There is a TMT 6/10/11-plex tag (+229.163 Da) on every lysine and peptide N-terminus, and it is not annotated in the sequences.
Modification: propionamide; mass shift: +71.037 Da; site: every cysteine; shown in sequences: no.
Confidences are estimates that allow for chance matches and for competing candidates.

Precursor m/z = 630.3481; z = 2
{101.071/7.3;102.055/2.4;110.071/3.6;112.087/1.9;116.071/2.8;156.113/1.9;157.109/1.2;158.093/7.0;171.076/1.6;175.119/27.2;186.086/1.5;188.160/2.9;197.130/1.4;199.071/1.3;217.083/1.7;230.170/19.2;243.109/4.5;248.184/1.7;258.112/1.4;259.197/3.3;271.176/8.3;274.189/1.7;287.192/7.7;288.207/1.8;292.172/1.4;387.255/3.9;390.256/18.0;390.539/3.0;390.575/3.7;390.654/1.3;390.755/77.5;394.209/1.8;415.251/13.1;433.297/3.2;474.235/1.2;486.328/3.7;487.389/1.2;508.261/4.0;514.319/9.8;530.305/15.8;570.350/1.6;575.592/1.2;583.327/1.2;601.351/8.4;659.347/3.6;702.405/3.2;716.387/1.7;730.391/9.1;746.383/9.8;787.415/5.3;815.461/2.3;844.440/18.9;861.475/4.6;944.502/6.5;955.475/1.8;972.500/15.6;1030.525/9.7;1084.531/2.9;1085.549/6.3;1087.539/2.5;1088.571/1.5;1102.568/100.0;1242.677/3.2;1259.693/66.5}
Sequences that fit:
- GQVSEGGQLR [99%]
Formula: C49[13C]4H91N16[15N]O18 | Theoretical neutral mass: 1258.6833 Da | Bond coverage: 9 of 9 | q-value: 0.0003 | From protein: Sorting nexin-27 (Snx27, Q3UHD6) | Measured neutral mass: 1258.682 Da
Peak identities: 101.07 is Q immonium; 102.06 is E immonium; 112.09 is R-NH3 immonium; 157.11 is y1-H2O; 158.09 is y1-NH3; 175.12 is y1; 230.17 is cleaved tag; 243.11 is int(GGQ); 259.20 is a1; 271.18 is y2-NH3; 287.19 is b1; 288.21 is y2; 387.26 is a2; 415.25 is b2; 486.33 is a3; 514.32 is b3; 530.31 is y5; 601.35 is b4; 659.35 is y6; 730.39 is b5; 746.38 is y7; 787.42 is b6; 844.44 is b7; 944.50 is a8; 955.48 is b8-NH3; 972.50 is b8; 1259.69 is p

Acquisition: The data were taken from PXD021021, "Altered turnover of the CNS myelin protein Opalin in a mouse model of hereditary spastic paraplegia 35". Organism(s): Mus musculus. Recorded for this sample: material: brain myelin; mixed conditions: wild type and FA2H knockout at 6, 13 and 17 months. Proteolysis: trypsin. Data were collected on LTQ Orbitrap Velos. Fragment m/z values are singly charged equivalents where a charge could be assigned, and as recorded otherwise.